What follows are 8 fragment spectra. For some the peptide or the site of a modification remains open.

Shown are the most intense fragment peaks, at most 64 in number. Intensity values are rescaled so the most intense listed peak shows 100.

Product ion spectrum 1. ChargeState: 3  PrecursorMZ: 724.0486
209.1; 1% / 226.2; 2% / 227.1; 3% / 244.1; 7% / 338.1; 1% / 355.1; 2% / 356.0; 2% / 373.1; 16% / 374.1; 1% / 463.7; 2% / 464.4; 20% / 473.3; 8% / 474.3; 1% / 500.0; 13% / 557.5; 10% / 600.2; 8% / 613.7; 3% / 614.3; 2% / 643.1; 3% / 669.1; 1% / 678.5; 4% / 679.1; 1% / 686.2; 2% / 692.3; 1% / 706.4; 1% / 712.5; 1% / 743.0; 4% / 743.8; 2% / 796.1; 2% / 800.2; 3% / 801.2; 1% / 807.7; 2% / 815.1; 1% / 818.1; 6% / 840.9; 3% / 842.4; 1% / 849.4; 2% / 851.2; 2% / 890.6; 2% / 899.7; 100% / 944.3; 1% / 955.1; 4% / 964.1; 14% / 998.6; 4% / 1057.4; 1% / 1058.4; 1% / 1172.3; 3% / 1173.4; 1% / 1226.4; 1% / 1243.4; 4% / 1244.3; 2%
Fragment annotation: 226.2 b2-H2O, 227.1 b2-NH3, 244.1 b2, 356.0 b3-NH3, 373.1 b3, 374.1 b3 isotope, 464.4 y4 2+, 473.3 y2, 474.3 y2 isotope, 500.0 y5 2+, 557.5 y6 2+, 600.2 y12 3+, 643.1 y13 3+, 678.5 y8 2+, 686.2 b6, 743.0 y9 2+, 849.4 b13 2+, 899.7 y12 2+, 955.1 y13-H2O 2+, 964.1 y13 2+, 998.6 y5, 1172.3 b10, 1173.4 b10 isotope, 1243.4 b11, 1244.3 b11 isotope
Assignment: NEEPSEEEIDAPK[TMT6plex]PK[TMT6plex] [very strong]
Calculated mass: 2169.1207 Da; Bond coverage: 8 of 14

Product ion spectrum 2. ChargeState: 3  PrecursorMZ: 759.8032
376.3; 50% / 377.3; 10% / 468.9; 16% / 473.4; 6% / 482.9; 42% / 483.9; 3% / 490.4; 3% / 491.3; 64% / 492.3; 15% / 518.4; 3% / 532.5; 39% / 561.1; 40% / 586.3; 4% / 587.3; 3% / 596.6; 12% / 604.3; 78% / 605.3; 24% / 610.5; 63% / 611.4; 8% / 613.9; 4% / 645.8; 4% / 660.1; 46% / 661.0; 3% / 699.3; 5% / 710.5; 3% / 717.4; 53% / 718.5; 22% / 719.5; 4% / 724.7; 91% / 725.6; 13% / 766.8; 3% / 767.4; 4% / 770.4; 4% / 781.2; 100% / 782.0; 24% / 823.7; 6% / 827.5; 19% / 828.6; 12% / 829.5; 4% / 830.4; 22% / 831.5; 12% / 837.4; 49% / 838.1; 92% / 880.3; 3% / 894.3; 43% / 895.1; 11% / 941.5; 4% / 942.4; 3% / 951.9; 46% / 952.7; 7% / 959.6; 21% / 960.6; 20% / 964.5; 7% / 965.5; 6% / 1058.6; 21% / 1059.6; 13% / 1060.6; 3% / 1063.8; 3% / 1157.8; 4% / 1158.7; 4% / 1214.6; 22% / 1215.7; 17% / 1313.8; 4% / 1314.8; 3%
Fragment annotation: 376.3 y1, 377.3 y1 isotope, 482.9 b8 2+, 491.3 y2, 492.3 y2 isotope, 532.5 b9 2+, 561.1 b10 2+, 586.3 y3-H2O, 604.3 y3, 605.3 y3 isotope, 610.5 b11 2+, 660.1 b12 2+, 717.4 y4, 718.5 y4 isotope, 724.7 b13 2+, 770.4 b6, 781.2 b14 2+, 827.5 b7, 828.6 b7 isotope, 830.4 y5, 831.5 y5 isotope, 837.4 b15 2+, 894.3 b16 2+, 941.5 y6-H2O, 942.4 y6-H2O isotope, 951.9 b17 2+, 959.6 y6, 964.5 b8, 1058.6 y7, 1059.6 y7 isotope, 1157.8 y8, 1214.6 y9, 1215.7 y9 isotope, 1313.8 y10, 1314.8 y10 isotope
Assignment: [TMT6plex]-ILAATAGHVGVVEILLDK[TMT6plex] [very strong]
Calculated mass: 2276.3873 Da; Bond coverage: 12 of 17

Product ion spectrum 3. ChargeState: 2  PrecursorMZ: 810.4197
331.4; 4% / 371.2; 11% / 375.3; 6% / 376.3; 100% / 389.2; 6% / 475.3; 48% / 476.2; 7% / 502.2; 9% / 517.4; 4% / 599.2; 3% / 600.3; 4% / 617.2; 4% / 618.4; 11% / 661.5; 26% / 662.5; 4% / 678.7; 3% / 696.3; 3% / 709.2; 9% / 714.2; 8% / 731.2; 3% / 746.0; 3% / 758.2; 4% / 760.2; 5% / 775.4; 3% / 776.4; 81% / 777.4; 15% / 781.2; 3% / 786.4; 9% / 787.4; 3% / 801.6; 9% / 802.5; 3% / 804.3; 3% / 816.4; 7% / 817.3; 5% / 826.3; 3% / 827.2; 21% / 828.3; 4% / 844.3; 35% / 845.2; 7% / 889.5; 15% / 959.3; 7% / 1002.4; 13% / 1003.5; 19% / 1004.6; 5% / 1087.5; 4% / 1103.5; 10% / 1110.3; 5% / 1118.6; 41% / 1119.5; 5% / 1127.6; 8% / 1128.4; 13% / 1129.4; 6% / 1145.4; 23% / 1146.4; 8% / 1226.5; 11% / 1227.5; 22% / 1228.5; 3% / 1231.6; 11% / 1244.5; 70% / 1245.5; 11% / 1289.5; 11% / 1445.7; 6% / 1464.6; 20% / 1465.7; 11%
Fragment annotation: 371.2 b3-H2O, 376.3 y1, 389.2 b3, 475.3 y2, 476.2 y2 isotope, 502.2 b4, 599.2 b5-H2O, 617.2 b5, 661.5 y3, 662.5 y3 isotope, 709.2 y9 2+, 714.2 b6-NH3, 731.2 b6, 776.4 y4, 777.4 y4 isotope, 801.6 precursor-H2O 2+, 816.4 a7, 826.3 b7-H2O, 827.2 b7-NH3, 828.3 b7-NH3 isotope, 844.3 b7, 845.2 b7 isotope, 889.5 y5, 959.3 b8, 1003.5 y6, 1004.6 y6 isotope, 1118.6 y7, 1119.5 y7 isotope, 1128.4 b9-NH3, 1129.4 b9-NH3 isotope, 1145.4 b9, 1146.4 b9 isotope, 1226.5 b10-H2O, 1227.5 b10-NH3, 1228.5 b10-NH3 isotope, 1231.6 y8, 1244.5 b10, 1245.5 b10 isotope
Assignment: DSWLDNIDWVK[TMT6plex] [very strong]
Calculated mass: 1618.8194 Da; Bond coverage: 9 of 10

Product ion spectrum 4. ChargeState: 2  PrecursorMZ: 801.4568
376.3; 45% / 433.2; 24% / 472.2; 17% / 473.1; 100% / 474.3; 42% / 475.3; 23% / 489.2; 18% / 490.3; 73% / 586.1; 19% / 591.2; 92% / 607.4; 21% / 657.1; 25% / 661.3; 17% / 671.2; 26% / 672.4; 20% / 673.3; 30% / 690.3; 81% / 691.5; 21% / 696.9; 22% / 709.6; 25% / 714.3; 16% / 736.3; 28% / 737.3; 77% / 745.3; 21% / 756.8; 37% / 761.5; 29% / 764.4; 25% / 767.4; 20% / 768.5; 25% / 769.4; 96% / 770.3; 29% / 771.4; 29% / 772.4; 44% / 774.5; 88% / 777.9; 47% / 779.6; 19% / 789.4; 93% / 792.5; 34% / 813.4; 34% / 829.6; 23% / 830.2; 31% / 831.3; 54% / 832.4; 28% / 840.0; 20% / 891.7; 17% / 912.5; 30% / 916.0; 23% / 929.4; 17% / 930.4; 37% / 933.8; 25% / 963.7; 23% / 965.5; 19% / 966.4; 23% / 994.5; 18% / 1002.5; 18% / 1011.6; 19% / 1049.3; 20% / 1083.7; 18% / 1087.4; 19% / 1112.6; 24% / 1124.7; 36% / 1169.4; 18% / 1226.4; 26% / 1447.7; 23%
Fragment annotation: 376.3 y1, 433.2 y2, 472.2 b5, 490.3 y3, 591.2 y4, 690.3 y5, 709.6 y13 2+, 714.3 b8, 771.4 y6-H2O, 772.4 y6-NH3, 789.4 y6, 792.5 precursor-H2O 2+, 813.4 b9, 912.5 b10, 994.5 b11-NH3, 1002.5 y8, 1011.6 b11, 1112.6 b12, 1226.4 b14
Assignment: AIADTGANVVVTGGK[TMT6plex] [very strong]
Calculated mass: 1600.8987 Da; Bond coverage: 10 of 14

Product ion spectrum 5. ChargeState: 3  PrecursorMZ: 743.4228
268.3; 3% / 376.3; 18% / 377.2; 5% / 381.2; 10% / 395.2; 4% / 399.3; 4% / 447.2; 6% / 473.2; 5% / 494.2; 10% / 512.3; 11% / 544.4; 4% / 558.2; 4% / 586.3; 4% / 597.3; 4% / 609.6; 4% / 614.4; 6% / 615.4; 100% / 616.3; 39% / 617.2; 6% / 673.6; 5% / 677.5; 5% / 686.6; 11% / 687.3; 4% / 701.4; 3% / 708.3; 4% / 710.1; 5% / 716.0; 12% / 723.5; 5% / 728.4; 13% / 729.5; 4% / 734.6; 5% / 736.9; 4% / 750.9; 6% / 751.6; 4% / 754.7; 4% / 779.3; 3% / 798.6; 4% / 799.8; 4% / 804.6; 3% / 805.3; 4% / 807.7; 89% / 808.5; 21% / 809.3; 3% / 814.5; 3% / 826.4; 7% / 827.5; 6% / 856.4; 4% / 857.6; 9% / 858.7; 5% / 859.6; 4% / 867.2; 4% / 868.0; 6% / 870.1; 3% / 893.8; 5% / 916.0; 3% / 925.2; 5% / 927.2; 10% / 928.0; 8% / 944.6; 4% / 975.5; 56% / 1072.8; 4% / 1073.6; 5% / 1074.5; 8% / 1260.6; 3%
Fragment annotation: 376.3 y1, 377.2 y1 isotope, 447.2 y2, 558.2 b3, 586.3 b8 2+, 615.4 y4, 616.3 y4 isotope, 686.6 b10 2+, 728.4 y5, 729.5 y5 isotope, 750.9 b11 2+, 807.7 b12 2+, 857.6 y6, 858.7 y6 isotope, 927.2 b15 2+ or y15-H2O 2+
Assignment: K[TMT6plex]AEPMQWASLELPAAK[TMT6plex] [moderate] / [TMT6plex]-KAEPMQWASLELPAAK[TMT6plex] [very weak]
Localization is not certain.

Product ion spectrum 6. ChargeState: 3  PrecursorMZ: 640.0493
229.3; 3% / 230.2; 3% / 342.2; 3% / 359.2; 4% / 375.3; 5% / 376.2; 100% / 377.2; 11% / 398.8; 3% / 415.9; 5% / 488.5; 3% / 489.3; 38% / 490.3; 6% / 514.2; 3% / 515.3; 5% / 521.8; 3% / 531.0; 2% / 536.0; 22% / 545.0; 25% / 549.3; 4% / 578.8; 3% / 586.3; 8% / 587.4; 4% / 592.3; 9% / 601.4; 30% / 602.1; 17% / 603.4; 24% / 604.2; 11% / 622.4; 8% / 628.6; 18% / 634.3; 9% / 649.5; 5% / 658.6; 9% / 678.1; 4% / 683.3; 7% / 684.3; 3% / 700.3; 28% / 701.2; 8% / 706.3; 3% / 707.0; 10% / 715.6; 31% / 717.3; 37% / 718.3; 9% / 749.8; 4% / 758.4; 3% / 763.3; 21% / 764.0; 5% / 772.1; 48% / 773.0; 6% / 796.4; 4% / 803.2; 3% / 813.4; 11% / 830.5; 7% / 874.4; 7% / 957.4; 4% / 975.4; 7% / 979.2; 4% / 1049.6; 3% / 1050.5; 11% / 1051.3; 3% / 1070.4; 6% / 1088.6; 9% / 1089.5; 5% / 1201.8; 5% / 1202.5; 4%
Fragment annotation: 376.2 y1, 377.2 y1 isotope, 489.3 y2, 490.3 y2 isotope, 536.0 b11-H2O 2+, 545.0 b11 2+, 586.3 y3-NH3, 592.3 b12-H2O 2+, 601.4 b12 2+, 603.4 y3, 604.2 y3 isotope, 634.3 precursor-H2O 3+, 658.6 b13 2+, 700.3 y4-NH3, 701.2 y4-NH3 isotope, 715.6 b14 2+, 717.3 y4, 718.3 y4 isotope, 763.3 b15-H2O 2+ or b15-NH3 2+, 772.1 b15 2+, 813.4 y5-NH3, 830.5 y5, 874.4 b9, 975.4 b10, 1088.6 b11, 1089.5 b11 isotope, 1201.8 b12
Assignment: AIGPHDVLATLLNNLK[TMT6plex] [very strong]
Calculated mass: 1917.1250 Da; Bond coverage: 7 of 15

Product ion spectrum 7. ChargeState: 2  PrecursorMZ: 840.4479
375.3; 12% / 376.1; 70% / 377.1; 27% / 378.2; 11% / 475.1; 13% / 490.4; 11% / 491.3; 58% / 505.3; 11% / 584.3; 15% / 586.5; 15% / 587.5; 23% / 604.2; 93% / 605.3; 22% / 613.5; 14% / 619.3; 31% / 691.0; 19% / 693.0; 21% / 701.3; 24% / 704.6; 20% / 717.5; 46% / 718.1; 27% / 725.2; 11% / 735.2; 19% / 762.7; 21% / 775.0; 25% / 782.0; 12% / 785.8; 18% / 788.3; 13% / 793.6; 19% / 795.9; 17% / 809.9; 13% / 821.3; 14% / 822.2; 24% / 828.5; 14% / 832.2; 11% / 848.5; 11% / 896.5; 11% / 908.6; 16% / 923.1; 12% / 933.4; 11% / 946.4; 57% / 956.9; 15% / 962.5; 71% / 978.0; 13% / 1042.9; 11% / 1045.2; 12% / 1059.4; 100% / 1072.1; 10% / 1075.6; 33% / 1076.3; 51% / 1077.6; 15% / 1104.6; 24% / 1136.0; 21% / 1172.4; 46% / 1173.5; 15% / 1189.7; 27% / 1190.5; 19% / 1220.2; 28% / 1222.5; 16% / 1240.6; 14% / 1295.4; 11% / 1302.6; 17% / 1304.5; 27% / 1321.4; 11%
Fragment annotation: 376.1 y1, 491.3 y2, 604.2 y3, 701.3 b6-NH3, 717.5 y4, 718.1 b6, 848.5 y5, 946.4 b8-NH3, 962.5 y6, 1059.4 b9-NH3, 1075.6 y7, 1076.3 b9, 1189.7 b10, 1222.5 y8, 1304.5 b11
Assignment: VDNEFLNMLLDK[TMT6plex] [very strong]
Calculated mass: 1678.8803 Da; Bond coverage: 8 of 11

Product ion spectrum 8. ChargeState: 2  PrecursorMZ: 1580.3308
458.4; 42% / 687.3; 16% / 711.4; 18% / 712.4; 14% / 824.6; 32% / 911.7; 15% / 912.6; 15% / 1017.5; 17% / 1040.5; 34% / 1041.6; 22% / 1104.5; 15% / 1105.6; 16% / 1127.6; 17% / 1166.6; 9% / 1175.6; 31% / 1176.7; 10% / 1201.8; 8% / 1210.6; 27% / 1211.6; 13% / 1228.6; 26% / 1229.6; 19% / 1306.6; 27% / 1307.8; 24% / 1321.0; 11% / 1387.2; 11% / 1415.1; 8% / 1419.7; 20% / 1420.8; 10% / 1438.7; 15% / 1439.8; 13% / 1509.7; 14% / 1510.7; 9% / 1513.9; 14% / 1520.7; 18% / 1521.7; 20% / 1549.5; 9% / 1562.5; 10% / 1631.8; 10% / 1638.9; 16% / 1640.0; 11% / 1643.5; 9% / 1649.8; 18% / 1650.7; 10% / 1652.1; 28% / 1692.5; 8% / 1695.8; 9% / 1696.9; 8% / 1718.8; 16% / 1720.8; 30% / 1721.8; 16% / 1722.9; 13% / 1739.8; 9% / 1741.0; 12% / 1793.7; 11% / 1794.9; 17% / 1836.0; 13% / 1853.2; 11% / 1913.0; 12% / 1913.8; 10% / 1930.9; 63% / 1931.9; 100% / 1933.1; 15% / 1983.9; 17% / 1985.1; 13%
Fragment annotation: 458.4 b2, 687.3 y6, 711.4 b5, 824.6 b6, 912.6 y8-H2O, 1017.5 y9, 1040.5 b8, 1041.6 b8 isotope, 1104.5 y10, 1127.6 b9, 1175.6 y11, 1176.7 y11 isotope, 1210.6 b10-H2O, 1211.6 b10-H2O isotope, 1228.6 b10, 1229.6 b10 isotope, 1306.6 y12, 1419.7 y13, 1438.7 b12, 1439.8 b12 isotope, 1509.7 b13, 1510.7 b13 isotope, 1520.7 y14, 1521.7 y14 isotope, 1631.8 y15-H2O, 1638.9 b14, 1640.0 b14 isotope, 1649.8 y15, 1650.7 y15 isotope, 1720.8 y16, 1721.8 y16 isotope, 1739.8 b15, 1930.9 y18, 1983.9 b17, 1985.1 b17 isotope
Assignment: [TMT6plex]-IDGPVISESTPIAETIMASSNESLVVNR selected as M+1 [very strong]
Calculated mass: 3157.6379 Da; Bond coverage: 15 of 27

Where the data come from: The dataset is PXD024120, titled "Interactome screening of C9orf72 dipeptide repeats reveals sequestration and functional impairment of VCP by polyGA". The sample was sourced from Homo sapiens. The protease here was trypsin. The fragmentation method was CID, and the measurements were made on Orbitrap Fusion Lumos. Expect fragment mass errors of up to 0.5 m/z.